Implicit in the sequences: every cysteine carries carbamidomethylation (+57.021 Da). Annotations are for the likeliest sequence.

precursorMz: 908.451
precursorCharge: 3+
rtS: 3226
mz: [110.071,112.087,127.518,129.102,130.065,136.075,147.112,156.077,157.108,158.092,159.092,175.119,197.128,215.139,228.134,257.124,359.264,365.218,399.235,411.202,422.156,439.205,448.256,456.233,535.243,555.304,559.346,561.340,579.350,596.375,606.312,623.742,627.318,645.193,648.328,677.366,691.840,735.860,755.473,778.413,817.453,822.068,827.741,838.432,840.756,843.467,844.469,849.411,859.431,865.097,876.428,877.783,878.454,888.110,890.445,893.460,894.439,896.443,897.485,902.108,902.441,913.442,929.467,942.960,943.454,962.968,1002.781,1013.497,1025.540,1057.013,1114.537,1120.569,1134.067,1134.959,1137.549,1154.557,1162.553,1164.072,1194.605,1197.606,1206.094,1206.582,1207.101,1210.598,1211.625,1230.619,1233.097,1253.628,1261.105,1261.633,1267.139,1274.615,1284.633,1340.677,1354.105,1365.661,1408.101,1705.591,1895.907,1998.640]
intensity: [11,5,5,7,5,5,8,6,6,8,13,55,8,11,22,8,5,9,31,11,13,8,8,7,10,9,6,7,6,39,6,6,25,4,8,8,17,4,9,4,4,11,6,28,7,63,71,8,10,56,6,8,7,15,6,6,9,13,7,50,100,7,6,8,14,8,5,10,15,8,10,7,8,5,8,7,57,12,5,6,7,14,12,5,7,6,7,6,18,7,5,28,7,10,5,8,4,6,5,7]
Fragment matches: 175.119: y1; 456.233: y4; 555.304: y5; 838.432: y7; 1154.557: y9; 1253.628: y10; 627.318: y10^2; 691.840: y11^2; 849.411: y13^2; 913.442: y14^2; 962.968: y15^2; 1013.497: y16^2; 1057.013: y17^2; 1162.553: y19^2; 865.097: y21^3; 399.235: b3; 897.485: b8; 1025.540: b9; 1211.625: b10; 606.312: b10^2; 1340.677: b11; 942.960: b15^2; 1134.067: b18^2; 1206.094: b20^2; 1274.615: b21^2; 157.108: y1-18; 158.092: y1-17; 439.205: y4-17; 411.202: y7-17^2; 1137.549: y9-17; 1365.661: y11-17; 1194.605: b10-17; 215.139: a2; 902.108: precursor-18^3; 902.441: precursor-17^3; 228.134: int. VQ; 110.071: Imm-H; 112.087: Imm-R-17; 159.092: Imm-W; 943.454: b15^2 iso1
Likeliest peptide: EIRPNSTVQWEEVCRPWVSGHR as its M+1 isotope
Confidence: fairly confident
Modifications: only the fixed ones | Formula: C118H180N38O35S | Intensity explained: 54% | Taxon: Homo sapiens | Measured neutral mass: 2722.331 Da (M+1 peak) | Order taken from the database: I2-R3, P4-N5, C14-R15, P16-W17, S19-G20

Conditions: The analysed material came from Homo sapiens. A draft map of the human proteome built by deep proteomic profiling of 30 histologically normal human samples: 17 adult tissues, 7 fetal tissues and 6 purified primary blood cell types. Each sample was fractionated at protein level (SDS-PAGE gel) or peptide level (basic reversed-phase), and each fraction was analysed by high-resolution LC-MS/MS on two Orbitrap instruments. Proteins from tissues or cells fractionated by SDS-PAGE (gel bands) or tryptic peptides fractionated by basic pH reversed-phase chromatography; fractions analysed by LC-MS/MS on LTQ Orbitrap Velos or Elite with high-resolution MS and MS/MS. Sample details: clinical group: histologically normal; time: adult; material: platelets; extract: SDS-PAGE gel protein fractionation; method: gel fractionation, LTQ Orbitrap Elite; fraction: 08. The digesting enzyme was trypsin. These are HCD spectra.